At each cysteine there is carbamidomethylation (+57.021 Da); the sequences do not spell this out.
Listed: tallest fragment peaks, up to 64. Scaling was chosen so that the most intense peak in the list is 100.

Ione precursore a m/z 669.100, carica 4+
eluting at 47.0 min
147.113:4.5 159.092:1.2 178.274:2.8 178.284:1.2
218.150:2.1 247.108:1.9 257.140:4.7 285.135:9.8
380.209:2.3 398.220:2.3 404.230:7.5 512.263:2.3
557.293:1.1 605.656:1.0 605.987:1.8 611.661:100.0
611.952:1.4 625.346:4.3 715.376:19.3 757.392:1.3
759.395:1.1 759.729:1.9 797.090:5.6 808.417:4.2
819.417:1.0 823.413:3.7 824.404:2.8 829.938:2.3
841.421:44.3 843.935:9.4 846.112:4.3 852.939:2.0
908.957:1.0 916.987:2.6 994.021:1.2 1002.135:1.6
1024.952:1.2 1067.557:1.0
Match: HFLNITDPRTVFVSERELDWAK (high)
Mods: none
Elemental formula: C122H185N33O35
Intensity explained: 78%
Protein: Sideroflexin-2 (SFXN2, Q96NB2)
Protein positions: 26-47
Neutral mass: 2672.371 Da
Residues the ladder does not order: T6-D7, P8-D19
Interpreted peaks: y1 = 147.113, y2 = 218.150, y3 = 404.230, y15²⁺ = 916.987, y15³⁺ = 611.661, y19³⁺ = 759.395, y20³⁺ = 797.090, y21³⁺ = 846.112, b2 = 285.135, b3 = 398.220, b4 = 512.263, b5 = 625.346, b7 = 841.421, b19³⁺ = 757.392, b20³⁺ = 819.417, b3-H2O = 380.209, b7-H2O = 823.413, a2 = 257.140, W immonium = 159.092, y19³⁺ M+1 = 759.729

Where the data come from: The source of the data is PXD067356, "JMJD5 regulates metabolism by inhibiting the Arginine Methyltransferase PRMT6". Species listed for the study: Homo sapiens and Mus musculus. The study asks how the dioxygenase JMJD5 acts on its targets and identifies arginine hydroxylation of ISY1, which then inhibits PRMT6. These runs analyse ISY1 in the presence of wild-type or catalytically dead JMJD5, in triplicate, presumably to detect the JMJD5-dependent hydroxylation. Experimental condition: genotype: JMJD5 wild type. Proteins were digested with trypsin. Data were collected with HCD fragmentation on Orbitrap Fusion Lumos.